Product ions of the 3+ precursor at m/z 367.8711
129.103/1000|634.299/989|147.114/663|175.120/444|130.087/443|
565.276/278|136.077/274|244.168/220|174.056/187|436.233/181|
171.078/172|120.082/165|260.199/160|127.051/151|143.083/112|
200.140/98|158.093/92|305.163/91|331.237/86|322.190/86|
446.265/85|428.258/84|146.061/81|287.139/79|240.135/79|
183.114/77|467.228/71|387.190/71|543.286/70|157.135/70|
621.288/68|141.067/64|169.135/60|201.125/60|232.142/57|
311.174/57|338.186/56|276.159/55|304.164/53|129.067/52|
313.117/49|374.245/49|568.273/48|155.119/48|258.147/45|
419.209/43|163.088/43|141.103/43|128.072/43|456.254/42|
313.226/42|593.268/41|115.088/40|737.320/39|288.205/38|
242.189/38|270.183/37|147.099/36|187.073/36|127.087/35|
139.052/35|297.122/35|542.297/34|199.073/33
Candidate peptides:
#1 AKLDNNDALK: 99%
Calculated monoisotopic mass: 1100.5826 Da
Mass error: +8.0 ppm
Matched intensity: 35%
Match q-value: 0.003
Organism: Bombyx mori
Precursor neutral mass: 1100.591 Da
Matched peaks: 129.103 (y1-H2O+), 147.114 (y1+), 130.087 (y1-NH3+), 260.199 (y2+), 200.140 (b2+), 331.237 (y3+), 446.265 (y4+), 428.258 (b4+), 183.114 (b2-NH3+), 543.286 (y5-NH3+), 313.226 (b3+), 242.189 (y2-H2O+), 542.297 (b5+)

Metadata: Sampled organism(s): Bombyx mori. Proteolysis was carried out with trypsin. Recorded with HCD fragmentation (instrument: Orbitrap Exploris 480).